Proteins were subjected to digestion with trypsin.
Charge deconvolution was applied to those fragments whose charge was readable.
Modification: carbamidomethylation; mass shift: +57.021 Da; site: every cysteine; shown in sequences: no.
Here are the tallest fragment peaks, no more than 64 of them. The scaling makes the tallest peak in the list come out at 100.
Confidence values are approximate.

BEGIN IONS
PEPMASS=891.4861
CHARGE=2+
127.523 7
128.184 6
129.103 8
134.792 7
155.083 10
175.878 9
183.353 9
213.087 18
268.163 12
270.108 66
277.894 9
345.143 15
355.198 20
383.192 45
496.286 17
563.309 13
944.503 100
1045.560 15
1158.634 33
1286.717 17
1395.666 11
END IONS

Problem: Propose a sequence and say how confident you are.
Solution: DPGLIQLTPGVQLESSK (0.99)

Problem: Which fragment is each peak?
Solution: 944.503 y9, 270.108 b3, 383.192 b4, 1158.634 y11, 355.198 a4, 213.087 b2, 1286.717 y12, 496.286 b5, 1045.560 y10, 563.309 y5, 155.083 internal-PG, 129.103 y1-H2O

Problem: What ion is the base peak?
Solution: m/z 944.503 represents y9, namely the last 9 residues (PGVQLESSK), charge 1+.

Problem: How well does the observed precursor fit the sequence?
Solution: Taking 891.4858 as the calculated m/z, the error equals +0.3 ppm.

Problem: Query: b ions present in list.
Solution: b2, b3, b4 and b5.